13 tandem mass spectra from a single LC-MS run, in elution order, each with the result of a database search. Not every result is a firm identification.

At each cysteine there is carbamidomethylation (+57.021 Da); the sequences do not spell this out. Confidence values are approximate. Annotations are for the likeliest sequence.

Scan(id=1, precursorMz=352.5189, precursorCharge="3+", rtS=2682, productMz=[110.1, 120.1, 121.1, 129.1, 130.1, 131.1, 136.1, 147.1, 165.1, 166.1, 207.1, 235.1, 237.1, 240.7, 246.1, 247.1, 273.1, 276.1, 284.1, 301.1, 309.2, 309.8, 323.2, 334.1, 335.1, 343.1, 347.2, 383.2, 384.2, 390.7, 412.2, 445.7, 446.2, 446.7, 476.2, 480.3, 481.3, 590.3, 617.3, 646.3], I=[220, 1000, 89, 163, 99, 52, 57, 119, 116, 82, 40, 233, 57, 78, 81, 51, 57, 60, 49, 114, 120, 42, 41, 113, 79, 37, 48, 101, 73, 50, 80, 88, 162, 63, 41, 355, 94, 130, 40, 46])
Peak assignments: 110.1 -> imm. H, 120.1 -> imm. F, 129.1 -> y1-H2O, 136.1 -> imm. Y, 147.1 -> y1, 240.7 -> y4^2+, 246.1 -> y2, 276.1 -> b2, 309.2 -> y5^2+, 383.2 -> y3, 390.7 -> y6^2+, 480.3 -> y4, 481.3 -> y4 13C, 617.3 -> y5
Interpretation: FQYHPHVK, very strong, 99%
PTMs: none | Molecular formula: C51H70N14O11 | Bonds covered: 6 of 7 | Protein match: DDB1- and CUL4-associated factor 13 (Dcaf13, Q6PAC3) | Location: 381-388 | Species: Mus musculus

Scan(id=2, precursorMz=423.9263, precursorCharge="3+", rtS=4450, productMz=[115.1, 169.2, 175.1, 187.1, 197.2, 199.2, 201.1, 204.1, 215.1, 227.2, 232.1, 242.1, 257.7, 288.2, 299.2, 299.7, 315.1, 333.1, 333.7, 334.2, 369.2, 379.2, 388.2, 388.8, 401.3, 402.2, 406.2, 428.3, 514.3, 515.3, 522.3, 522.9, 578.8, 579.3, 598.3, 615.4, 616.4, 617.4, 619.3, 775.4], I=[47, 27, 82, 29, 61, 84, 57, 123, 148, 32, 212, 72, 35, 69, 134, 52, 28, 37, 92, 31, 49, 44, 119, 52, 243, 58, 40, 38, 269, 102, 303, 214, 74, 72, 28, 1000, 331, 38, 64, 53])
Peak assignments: 175.1 -> y1, 201.1 -> b2, 288.2 -> y2, 401.3 -> y3, 402.2 -> y3 13C, 514.3 -> y4, 515.3 -> y4 13C
Interpretation: SLLQAWGLILR, weak, 60%; else TLLYGHAILLR, very weak, 30%
More than one sequence is compatible with the scan.

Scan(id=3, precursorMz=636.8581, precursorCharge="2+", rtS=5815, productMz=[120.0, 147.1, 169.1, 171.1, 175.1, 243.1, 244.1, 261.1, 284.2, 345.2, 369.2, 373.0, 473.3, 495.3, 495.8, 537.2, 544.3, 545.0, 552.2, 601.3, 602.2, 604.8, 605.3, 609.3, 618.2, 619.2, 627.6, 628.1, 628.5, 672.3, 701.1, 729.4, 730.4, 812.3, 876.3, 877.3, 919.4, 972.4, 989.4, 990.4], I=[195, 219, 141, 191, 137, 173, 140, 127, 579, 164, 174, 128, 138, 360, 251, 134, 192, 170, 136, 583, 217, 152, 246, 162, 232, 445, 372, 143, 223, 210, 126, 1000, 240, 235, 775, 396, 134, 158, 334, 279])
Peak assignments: 171.1 -> b2, 175.1 -> y1, 284.2 -> b3, 345.2 -> y3, 369.2 -> a4, 473.3 -> y4, 495.3 -> y10^2+, 544.3 -> b5 or y5, 601.3 -> y6, 602.2 -> y6 13C, 627.6 -> precursor-H2O^2+, 672.3 -> y7 or b7, 729.4 -> y8, 730.4 -> y8 13C, 876.3 -> y9, 877.3 -> y9 13C, 989.4 -> y10
Interpretation: LGLLM[Oxidation]GAGAQGLR, very strong, 99%
PTMs: oxidation on M5 | Molecular formula: C54H97N17O16S | Bonds covered: 8 of 12 | Protein match: Anaphase-promoting complex subunit 2 (Anapc2, Q8BZQ7) | Location: 153-165 | Species: Mus musculus

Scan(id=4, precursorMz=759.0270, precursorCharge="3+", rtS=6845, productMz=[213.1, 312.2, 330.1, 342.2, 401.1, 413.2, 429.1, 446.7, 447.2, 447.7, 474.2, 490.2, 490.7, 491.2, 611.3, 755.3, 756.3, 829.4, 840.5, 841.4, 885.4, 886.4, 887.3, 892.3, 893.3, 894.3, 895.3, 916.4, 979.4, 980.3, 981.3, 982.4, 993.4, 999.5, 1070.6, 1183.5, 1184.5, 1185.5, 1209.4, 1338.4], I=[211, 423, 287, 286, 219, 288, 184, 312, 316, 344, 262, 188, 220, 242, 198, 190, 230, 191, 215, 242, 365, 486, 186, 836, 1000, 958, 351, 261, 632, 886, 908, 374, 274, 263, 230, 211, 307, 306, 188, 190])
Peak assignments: 213.1 -> b2-H2O, 312.2 -> b3-H2O, 330.1 -> b3, 401.1 -> a4, 429.1 -> b4, 446.7 -> y8^2+, 474.2 -> y4, 490.2 -> y9^2+, 840.5 -> b9, 892.3 -> y8, 979.4 -> y9, 1183.5 -> b12
Interpretation: ETVVSGPLGVEDISPSM[Oxidation]SPDDK, strong, 90%
PTMs: oxidation on M17 | Molecular formula: C95H155N23O39S | Bonds covered: 7 of 21

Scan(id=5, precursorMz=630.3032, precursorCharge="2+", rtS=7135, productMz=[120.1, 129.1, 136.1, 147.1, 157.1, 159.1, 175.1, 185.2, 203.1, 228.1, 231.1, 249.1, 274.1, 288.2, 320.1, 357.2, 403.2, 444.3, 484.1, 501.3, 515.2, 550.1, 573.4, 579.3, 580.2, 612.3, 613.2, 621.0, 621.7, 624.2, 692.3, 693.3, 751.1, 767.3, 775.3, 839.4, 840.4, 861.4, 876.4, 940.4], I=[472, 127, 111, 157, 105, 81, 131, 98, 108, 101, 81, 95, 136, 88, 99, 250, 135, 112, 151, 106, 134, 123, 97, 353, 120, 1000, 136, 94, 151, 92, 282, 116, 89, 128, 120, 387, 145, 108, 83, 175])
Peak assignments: 120.1 -> imm. F, 129.1 -> y1-H2O, 147.1 -> y1, 320.1 -> b3, 403.2 -> b4-H2O, 550.1 -> b5-H2O, 579.3 -> y5, 580.2 -> y5 13C, 692.3 -> y6, 693.3 -> y6 13C, 839.4 -> y7, 840.4 -> y7 13C, 940.4 -> y8
Interpretation: GDFTFIGDLM[Oxidation]K, very strong, 99%
PTMs: oxidation on M10 | Molecular formula: C57H86N12O18S | Bonds covered: 5 of 10 | Protein match: Non-SMC condensin I complex, subunit G (Ncapg, E9PWG6) | Location: 387-397 | Species: Mus musculus

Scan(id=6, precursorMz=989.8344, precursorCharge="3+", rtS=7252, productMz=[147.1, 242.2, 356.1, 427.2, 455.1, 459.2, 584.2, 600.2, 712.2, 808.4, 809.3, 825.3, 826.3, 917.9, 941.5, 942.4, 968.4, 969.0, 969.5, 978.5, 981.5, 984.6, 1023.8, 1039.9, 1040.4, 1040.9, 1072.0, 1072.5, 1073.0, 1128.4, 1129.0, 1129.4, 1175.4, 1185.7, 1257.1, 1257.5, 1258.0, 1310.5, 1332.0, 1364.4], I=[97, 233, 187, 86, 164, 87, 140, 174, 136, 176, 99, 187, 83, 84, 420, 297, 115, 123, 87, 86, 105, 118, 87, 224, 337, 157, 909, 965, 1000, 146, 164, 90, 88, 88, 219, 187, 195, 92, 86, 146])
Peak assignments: 147.1 -> y1, 242.2 -> b2, 356.1 -> b3, 427.2 -> a4, 455.1 -> b4, 584.2 -> b5, 600.2 -> y6, 712.2 -> b6, 808.4 -> b14-H2O^2+ or b7-NH3, 825.3 -> b7, 826.3 -> b7 13C, 917.9 -> y16^2+, 1023.8 -> y18^2+, 1072.5 -> y19^2+, 1129.0 -> y20^2+, 1175.4 -> b20-H2O^2+, 1257.1 -> y22^2+
Interpretation: LQNVEQLPPDEIKELCQSVM[Oxidation]PAGIDK, strong, 90%
PTMs: oxidation on M20 | Molecular formula: C127H211N33O44S2 | Bonds covered: 10 of 25 | Protein match: MKIAA0225 protein (Nup205, Q6ZQG1) | Location: 1900-1925 | Species: Mus musculus

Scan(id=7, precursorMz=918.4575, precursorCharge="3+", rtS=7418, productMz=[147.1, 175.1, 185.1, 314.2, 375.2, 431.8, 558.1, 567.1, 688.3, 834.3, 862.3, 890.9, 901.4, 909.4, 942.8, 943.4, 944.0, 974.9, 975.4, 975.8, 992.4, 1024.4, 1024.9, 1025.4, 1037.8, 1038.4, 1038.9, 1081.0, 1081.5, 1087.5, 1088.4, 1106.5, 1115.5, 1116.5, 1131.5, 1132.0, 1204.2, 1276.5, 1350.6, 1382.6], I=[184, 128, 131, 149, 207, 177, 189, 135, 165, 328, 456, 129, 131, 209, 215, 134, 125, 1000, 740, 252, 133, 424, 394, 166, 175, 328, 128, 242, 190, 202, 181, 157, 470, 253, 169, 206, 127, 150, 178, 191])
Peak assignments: 175.1 -> y1, 185.1 -> b2-H2O, 314.2 -> b3-H2O, 431.8 -> y7^2+, 558.1 -> y10^2+, 688.3 -> b6-H2O, 834.3 -> y15^2+, 862.3 -> y7, 890.9 -> y16^2+, 943.4 -> y8-H2O, 974.9 -> y18^2+, 1024.4 -> y19^2+, 1081.0 -> y20^2+, 1087.5 -> b10, 1115.5 -> y10, 1116.5 -> y10 13C, 1132.0 -> y21^2+, 1276.5 -> y23^2+, 1382.6 -> y13
Interpretation: TTECTIVPANHFGPIPGVPVGTM[Oxidation]WR, strong, 90%
PTMs: oxidation on M23 | Molecular formula: C123H189N33O35S2 | Bonds covered: 11 of 24 | Protein match: E3 ubiquitin-protein ligase UHRF1 (Uhrf1, Q8VDF2) | Location: 412-436 | Species: Mus musculus

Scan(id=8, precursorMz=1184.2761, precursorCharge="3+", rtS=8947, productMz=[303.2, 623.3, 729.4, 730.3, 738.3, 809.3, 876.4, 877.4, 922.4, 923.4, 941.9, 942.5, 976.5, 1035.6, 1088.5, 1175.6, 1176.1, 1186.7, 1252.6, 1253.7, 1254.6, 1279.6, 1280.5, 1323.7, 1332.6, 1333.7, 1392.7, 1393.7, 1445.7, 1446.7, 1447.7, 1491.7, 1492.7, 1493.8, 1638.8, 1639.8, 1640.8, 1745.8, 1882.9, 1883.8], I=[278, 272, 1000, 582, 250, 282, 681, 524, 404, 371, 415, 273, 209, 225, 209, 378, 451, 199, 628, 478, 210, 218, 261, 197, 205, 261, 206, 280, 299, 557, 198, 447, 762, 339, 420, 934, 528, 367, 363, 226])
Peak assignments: 876.4 -> y17^2+, 976.5 -> y19^2+, 1252.6 -> y12, 1253.7 -> y12 13C, 1323.7 -> y13, 1333.7 -> y26^2+, 1445.7 -> b27-H2O^2+
Interpretation: QDYIDYSDSGKNTLVTEAVQAPQLAAEAVNVIK, weak, 60%; else none of these, weak, 40%

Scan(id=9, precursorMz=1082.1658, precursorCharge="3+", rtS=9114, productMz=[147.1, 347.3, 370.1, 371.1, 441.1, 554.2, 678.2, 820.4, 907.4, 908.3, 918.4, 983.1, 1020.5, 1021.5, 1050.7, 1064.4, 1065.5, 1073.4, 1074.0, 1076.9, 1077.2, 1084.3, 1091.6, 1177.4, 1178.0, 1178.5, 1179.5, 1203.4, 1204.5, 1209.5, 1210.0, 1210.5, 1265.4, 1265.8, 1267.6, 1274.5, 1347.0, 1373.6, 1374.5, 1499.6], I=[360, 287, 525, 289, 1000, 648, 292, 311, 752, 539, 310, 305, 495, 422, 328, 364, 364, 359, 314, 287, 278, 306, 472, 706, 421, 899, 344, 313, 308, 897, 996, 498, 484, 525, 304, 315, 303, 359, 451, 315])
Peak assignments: 147.1 -> y1, 347.3 -> y3, 554.2 -> b5-H2O, 678.2 -> b12-H2O^2+, 820.4 -> y7, 907.4 -> y8, 908.3 -> y8 13C, 1020.5 -> y9, 1077.2 -> b19^2+, 1091.6 -> y10, 1178.5 -> y11, 1179.5 -> y11 13C, 1203.4 -> b10, 1373.6 -> b12, 1499.6 -> y14
Interpretation: EFSHAEQCLTGLQEDSFSSALSCIAESLK, strong, 90%
PTMs: only the fixed ones | Molecular formula: C137H214N36O51S2 | Bonds covered: 10 of 28 | Protein match: Integrator complex subunit 7 (Ints7, Q7TQK1) | Location: 567-595 | Species: Mus musculus

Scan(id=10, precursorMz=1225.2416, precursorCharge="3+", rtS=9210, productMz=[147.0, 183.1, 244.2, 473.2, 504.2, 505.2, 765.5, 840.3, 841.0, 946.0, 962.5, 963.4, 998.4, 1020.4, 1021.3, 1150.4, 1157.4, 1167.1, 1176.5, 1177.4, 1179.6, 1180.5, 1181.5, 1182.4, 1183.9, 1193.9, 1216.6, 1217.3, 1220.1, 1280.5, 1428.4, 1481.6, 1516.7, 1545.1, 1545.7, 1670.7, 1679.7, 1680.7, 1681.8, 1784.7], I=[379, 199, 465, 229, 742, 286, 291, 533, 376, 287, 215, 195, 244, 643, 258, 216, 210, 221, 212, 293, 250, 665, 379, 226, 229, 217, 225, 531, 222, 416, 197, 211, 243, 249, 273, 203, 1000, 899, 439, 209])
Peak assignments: 147.0 -> y1, 244.2 -> y2, 504.2 -> y4, 505.2 -> y4 13C, 840.3 -> y15^2+, 962.5 -> y8, 998.4 -> b17^2+, 1020.4 -> b9, 1021.3 -> b9 13C, 1180.5 -> y10, 1181.5 -> y10 13C, 1280.5 -> b11, 1481.6 -> y13, 1679.7 -> y15, 1680.7 -> y15 13C, 1784.7 -> b15
Interpretation: ITSEQAM[Oxidation]QDPYFLEDPLPTSDVFAGCQIPYPK, strong, 90%
PTMs: oxidation on M7 | Molecular formula: C165H245N37O54S2 | Bonds covered: 10 of 31 | Protein match: Cyclin-dependent kinase 8 (Cdk8, Q8R3L8) | Location: 324-355 | Species: Mus musculus

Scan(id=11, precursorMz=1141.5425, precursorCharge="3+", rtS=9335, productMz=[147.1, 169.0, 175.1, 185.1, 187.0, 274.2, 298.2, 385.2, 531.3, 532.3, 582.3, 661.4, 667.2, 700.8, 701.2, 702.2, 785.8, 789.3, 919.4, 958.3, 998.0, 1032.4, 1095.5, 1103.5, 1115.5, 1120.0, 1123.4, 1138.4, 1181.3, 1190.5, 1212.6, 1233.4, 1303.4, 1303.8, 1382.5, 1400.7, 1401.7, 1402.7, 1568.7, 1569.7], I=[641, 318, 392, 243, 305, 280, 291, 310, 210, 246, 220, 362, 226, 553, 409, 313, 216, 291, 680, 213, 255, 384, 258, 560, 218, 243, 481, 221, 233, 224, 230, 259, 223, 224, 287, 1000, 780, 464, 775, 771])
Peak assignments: 175.1 -> y1, 274.2 -> y2, 531.3 -> y5, 661.4 -> b6, 700.8 -> y13^2+, 789.3 -> b7, 919.4 -> y8, 1032.4 -> y9, 1103.5 -> y10, 1123.4 -> y22^2+, 1303.8 -> y12, 1400.7 -> y13, 1401.7 -> y13 13C, 1568.7 -> y15, 1569.7 -> y15 13C
Interpretation: AYELALQDCLGQSCASSPAPAEALDCLGSLVR, strong, 90%
PTMs: only the fixed ones | Molecular formula: C143H232N40O51S3 | Bonds covered: 12 of 31 | Protein match: Nuclear exosome regulator NRDE2 (Nrde2, Q80XC6) | Location: 885-916 | Species: Mus musculus

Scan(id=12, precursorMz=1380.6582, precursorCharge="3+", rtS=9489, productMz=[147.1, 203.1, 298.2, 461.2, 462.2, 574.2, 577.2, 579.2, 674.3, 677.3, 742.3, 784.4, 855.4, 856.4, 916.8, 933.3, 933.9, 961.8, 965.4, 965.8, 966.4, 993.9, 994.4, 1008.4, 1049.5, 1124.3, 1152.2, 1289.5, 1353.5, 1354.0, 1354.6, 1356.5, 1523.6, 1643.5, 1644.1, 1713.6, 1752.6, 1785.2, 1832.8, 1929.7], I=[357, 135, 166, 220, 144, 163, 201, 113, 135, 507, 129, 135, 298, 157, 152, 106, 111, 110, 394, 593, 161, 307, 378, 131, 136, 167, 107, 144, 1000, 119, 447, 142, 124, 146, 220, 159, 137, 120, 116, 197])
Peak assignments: 147.1 -> y1, 298.2 -> b3, 461.2 -> b4, 574.2 -> b5, 677.3 -> y13^2+, 784.4 -> b7, 855.4 -> b8, 856.4 -> b8 13C, 916.8 -> y18^2+, 965.8 -> y19^2+, 994.4 -> y20^2+, 1124.3 -> y22^2+, 1353.5 -> y13, 1523.6 -> y15, 1643.5 -> y31^2+, 1832.8 -> y18, 1929.7 -> y19
Interpretation: ALLYLPIAPEVEDPEENPYGPPPDAVPSSLM[Oxidation]DEGASSEK, strong, 90%
PTMs: oxidation on M31 | Molecular formula: C183H279N41O66S | Bonds covered: 12 of 38 | Protein match: Retinoblastoma-binding protein 5 (Rbbp5, Q8BX09) | Location: 398-436 | Species: Mus musculus

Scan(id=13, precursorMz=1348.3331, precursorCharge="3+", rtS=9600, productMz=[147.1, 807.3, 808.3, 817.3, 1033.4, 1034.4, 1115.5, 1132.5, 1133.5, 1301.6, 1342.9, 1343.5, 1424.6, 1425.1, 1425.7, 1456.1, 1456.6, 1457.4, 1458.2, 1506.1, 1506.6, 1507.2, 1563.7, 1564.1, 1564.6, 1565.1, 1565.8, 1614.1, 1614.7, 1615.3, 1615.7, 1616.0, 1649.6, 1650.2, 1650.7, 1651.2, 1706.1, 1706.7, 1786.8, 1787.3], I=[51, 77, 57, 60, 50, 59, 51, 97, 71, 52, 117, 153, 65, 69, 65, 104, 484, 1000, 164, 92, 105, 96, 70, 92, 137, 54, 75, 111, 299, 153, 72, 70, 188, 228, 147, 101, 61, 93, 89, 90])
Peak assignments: 147.1 -> y1, 807.3 -> y8, 817.3 -> b7, 1033.4 -> b9, 1132.5 -> b10, 1133.5 -> b10 13C, 1456.6 -> y27^2+, 1506.1 -> y28^2+, 1563.7 -> y29^2+, 1564.6 -> y15, 1614.1 -> y30^2+, 1649.6 -> y31^2+, 1706.1 -> y32^2+, 1786.8 -> b16
Interpretation: WASQCLATDVPVDTLESNLQHLSVLELTDSGALM[Oxidation]ANK, strong, 90%
PTMs: oxidation on M34 | Molecular formula: C173H280N46O61S2 | Bonds covered: 10 of 36 | Protein match: Nuclear pore complex protein Nup160 (Nup160, Q9Z0W3) | Location: 744-780 | Species: Mus musculus

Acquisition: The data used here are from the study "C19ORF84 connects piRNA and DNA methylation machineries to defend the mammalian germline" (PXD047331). The sample was prepared from Mus musculus. The enzyme used for digestion was trypsin. Spectra were recorded on Orbitrap Fusion Lumos using HCD fragmentation. The fragment scans are low resolution (about ±0.5 m/z).